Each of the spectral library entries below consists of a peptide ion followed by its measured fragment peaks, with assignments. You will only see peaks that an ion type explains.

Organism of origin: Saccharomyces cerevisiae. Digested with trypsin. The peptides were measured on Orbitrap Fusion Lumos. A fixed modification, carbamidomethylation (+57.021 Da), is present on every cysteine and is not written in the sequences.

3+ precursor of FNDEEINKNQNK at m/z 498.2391
120.081:100.0 (imm F)
129.102:12.8 (y1-18)
130.087:3.1 (y1-17)
147.113:8.6 (y1)
217.081:4.1 (int(DE-28))
230.077:6.3 (int(ND))
234.123:4.1 (a2)
245.076:8.7 (int(DE))
245.091:9.9 (b2-17)
261.156:6.6 (y2)
262.118:12.0 (b2)
359.119:4.3 (int(NDE))
373.201:4.3 (y6^2+)
374.120:10.0 (int(DEE))
389.214:3.0 (y3)
429.742:4.9 (y7^2+)
485.259:5.7 (y8-18^2+)
486.228:3.2 (y4-17)
488.161:7.4 (int(NDEE))
492.564:4.5 (parent-17^3+)
494.264:10.4 (y8^2+)
503.257:15.9 (y4)
549.780:9.4 (y9-18^2+)
558.786:14.8 (y9^2+)
607.788:7.7 (y10-17^2+)
616.299:49.3 (y10^2+)
631.352:10.4 (y5)
673.321:53.8 (y11^2+)
728.368:9.7 (y6-17)
745.396:30.4 (y6)
841.456:5.0 (y7-17)
858.480:15.9 (y7)
987.521:10.3 (y8)
1116.561:3.6 (y9)
How sure: almost certain